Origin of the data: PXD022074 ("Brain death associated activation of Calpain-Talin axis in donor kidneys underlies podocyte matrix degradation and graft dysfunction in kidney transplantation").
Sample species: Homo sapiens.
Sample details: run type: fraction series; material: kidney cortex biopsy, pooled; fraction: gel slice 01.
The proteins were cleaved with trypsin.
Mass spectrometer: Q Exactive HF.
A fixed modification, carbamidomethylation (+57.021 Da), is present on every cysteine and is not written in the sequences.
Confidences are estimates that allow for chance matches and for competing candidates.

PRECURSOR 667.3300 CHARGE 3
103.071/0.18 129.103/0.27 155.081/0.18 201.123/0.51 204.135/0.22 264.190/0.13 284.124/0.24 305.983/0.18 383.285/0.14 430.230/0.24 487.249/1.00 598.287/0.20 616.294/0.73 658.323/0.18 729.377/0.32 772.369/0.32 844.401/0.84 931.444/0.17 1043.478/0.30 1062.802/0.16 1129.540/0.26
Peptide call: APKM(ox)DVNVGDIDIEGPEGK
Assignment confidence: strong, 90%
Formula: C84H138N22O32S
Calculated mass: 1998.9568 Da
Bond coverage: 10 of 18
Neutral mass: 1998.968 Da
Order not shown by the fragments: A1-V6, G9-D10, P16-E17, G18-K19
Fragment ions:
129.103 → y1-H2O
155.081 → int(GP)
204.135 → y2
284.124 → int(EGP)
430.230 → y4
487.249 → y5
598.287 → y6-H2O
616.294 → y6
658.323 → b6
729.377 → y7
772.369 → b7
844.401 → y8
1043.478 → b10
1129.540 → y11